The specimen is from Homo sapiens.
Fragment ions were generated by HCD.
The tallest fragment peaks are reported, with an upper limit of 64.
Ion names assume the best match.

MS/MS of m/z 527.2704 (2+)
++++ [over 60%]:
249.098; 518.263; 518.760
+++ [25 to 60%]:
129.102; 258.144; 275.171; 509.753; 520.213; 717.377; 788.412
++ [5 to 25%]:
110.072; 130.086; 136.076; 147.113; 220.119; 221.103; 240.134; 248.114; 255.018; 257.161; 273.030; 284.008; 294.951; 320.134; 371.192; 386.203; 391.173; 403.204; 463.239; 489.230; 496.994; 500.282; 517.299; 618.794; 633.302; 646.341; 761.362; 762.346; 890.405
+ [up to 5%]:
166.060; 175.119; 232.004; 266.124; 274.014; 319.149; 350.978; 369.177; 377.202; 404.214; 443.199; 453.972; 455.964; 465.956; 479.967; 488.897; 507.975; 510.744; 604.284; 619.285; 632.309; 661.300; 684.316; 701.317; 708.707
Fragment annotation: {"147.11": "y1+", "275.17": "y2+", "404.21": "y3+", "517.30": "y4+", "646.34": "y5+", "717.38": "y6+", "788.41": "y7+", "463.24": "y8++", "266.12": "b2+", "129.10": "y1-H2O+", "130.09": "y1-NH3+", "257.16": "y2-H2O+", "258.14": "y2-NH3+", "386.20": "y3-H2O+", "248.11": "b2-H2O+", "249.10": "b2-NH3+", "319.15": "b3-H2O+", "320.13": "b3-NH3+", "391.17": "b4-NH3+", "520.21": "b5-NH3+", "632.31": "b6-H2O+", "633.30": "b6-NH3+", "761.36": "b7-H2O+", "762.35": "b7-NH3+", "890.41": "b8-NH3+", "518.26": "precursor-H2O++", "518.76": "precursor-NH3++", "371.19": "int LEQ", "110.07": "imm(H)"}
Putative peptide: QHAAELEQK, probability 0.99
Calculated mass: 1052.5251 Da
Precursor mass error: +1.1 ppm
Intensity explained: 76%
Bond coverage: 8 of 8
From protein: Inositol 1,4,5-trisphosphate-gated calcium channel ITPR2 (ITPR2, Q14571)
Organism: Homo sapiens
Order not shown by the fragments: none